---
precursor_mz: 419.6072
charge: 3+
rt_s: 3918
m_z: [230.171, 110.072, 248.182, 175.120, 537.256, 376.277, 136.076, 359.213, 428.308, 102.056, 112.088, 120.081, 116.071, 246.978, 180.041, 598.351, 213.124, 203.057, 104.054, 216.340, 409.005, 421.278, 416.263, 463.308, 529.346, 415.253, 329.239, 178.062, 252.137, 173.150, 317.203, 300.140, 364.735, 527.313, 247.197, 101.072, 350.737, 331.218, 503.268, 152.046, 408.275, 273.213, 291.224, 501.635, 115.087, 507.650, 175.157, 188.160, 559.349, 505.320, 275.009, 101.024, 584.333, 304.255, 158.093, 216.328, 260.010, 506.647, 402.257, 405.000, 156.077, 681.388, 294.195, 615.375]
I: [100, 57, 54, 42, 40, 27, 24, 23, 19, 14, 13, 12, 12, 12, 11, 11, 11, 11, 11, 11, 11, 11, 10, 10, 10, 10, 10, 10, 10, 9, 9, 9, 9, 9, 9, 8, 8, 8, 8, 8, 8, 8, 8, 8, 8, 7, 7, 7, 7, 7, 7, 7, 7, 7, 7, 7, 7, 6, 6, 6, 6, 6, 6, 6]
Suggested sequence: [TMT6plex]-RASAIIIQR (weak, 50%)
Marked peaks: 230.171 = intact tag; 175.120 = y1; 112.088 = R-NH3 immonium; 598.351 = b4-NH3; 421.278 = b6^2+; 416.263 = y3; 529.346 = y4; 364.735 = b5^2+; 527.313 = b3-NH3; 101.072 = Q immonium; 158.093 = y1-NH3; 615.375 = b4

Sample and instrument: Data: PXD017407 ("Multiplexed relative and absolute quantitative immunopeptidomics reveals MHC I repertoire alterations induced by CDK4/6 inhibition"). organism=Homo sapiens. MHC class I peptides immunoprecipitated with heavy-labelled hipMHC standards added, size-exclusion filtered, TMT 6-plex labelled, SP3 cleanup; C18 trap and analytical capillary column, Q Exactive HF-X. Sample conditions: strain: SK-MEL-28; material: cultured cells; extract: MHC class I immunoprecipitated peptides. Enzyme: trypsin. The experiment used HCD for fragmentation.